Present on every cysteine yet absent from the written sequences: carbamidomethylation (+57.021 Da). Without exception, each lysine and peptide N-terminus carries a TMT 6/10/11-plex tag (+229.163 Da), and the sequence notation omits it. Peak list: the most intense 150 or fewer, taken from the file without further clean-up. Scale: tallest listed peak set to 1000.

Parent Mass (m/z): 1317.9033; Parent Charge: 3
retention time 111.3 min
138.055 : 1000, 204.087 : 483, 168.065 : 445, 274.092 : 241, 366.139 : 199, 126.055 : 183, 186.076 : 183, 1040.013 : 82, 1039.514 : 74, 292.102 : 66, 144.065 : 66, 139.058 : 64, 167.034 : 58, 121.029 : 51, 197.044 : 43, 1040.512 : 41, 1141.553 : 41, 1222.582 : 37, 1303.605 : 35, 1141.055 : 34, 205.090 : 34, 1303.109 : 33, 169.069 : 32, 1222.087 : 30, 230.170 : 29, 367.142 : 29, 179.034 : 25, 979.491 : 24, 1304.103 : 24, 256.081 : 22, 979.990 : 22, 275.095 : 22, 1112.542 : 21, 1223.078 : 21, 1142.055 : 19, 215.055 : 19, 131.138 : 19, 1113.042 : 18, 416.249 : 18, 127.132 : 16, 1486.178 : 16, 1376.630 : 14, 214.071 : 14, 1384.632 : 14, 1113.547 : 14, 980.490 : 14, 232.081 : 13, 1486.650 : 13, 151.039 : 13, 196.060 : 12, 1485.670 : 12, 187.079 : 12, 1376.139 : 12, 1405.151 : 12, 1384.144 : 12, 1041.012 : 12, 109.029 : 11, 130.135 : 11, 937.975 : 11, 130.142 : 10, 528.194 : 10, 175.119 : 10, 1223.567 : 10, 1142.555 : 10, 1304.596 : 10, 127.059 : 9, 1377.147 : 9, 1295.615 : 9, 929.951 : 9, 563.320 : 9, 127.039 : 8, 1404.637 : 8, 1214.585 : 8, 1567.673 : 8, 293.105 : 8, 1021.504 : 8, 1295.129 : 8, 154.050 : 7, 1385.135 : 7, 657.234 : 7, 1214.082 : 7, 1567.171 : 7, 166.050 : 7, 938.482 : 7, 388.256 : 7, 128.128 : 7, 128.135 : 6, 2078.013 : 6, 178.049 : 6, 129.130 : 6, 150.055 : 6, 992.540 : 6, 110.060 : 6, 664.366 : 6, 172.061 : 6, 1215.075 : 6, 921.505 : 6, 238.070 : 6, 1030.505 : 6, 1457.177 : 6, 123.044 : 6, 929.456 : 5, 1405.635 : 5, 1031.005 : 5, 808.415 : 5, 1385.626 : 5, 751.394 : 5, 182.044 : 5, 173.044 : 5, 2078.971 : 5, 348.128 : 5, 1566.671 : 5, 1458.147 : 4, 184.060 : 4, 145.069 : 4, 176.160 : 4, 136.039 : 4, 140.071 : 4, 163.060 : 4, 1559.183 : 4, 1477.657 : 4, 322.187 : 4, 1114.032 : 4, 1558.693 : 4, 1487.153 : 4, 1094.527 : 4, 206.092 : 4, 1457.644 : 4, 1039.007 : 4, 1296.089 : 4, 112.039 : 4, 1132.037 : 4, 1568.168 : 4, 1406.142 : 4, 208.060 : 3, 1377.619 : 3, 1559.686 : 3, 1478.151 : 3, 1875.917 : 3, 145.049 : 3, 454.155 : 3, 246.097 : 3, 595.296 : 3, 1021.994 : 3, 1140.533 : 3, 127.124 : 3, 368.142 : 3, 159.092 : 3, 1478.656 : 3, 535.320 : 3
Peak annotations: no ion series assigned
Leading candidate: unknown
Observed mass: 3950.688 Da

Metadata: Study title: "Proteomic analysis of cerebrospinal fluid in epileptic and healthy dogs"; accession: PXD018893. The origin of the sample is Canis lupus familiaris. Experimental condition: material: cerebrospinal fluid. Peptides were produced with trypsin as the protease. Acquisition instrument: Q Exactive Plus.